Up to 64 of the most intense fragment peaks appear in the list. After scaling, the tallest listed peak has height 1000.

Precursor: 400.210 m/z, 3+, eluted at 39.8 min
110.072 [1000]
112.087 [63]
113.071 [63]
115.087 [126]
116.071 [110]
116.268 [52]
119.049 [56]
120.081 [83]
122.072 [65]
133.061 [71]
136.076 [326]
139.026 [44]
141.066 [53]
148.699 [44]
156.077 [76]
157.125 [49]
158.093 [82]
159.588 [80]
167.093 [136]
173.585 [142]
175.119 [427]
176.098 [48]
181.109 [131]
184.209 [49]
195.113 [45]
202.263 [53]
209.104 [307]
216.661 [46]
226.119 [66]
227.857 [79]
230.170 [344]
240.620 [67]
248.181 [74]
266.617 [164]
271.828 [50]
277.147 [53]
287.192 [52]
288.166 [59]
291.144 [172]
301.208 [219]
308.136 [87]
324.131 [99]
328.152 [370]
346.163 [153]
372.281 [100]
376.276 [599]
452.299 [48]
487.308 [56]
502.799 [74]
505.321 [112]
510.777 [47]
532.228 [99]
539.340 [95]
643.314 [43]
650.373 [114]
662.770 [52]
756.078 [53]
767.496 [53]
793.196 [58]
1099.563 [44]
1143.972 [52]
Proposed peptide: HAHADQYK[+229.1629]
Confidence: almost certain, 98%
Modifications: a TMT 6/10/11-plex tag on K8 | Theoretical neutral mass: 1197.6094 Da | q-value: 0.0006 | Stretches of unproven order: H1-A2, A4-D5
Annotation:
  376.276 y1 +K[+229.1629]
  539.340 y2 +Y
  209.104 b2 +HA
  346.163 b3 +H
  173.585 b3++
  532.228 b5 +AD
  266.617 b5++
  650.373 y3-NH3
  328.152 b3-H2O
  181.109 a2
  324.131 int HAD
  110.072 Imm-H
  136.076 Imm-Y
  230.170 intact tag

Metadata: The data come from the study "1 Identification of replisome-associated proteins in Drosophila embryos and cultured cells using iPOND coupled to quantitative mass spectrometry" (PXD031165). Biological source: Drosophila melanogaster. Digestion: trypsin. MS2 fragmentation method: HCD.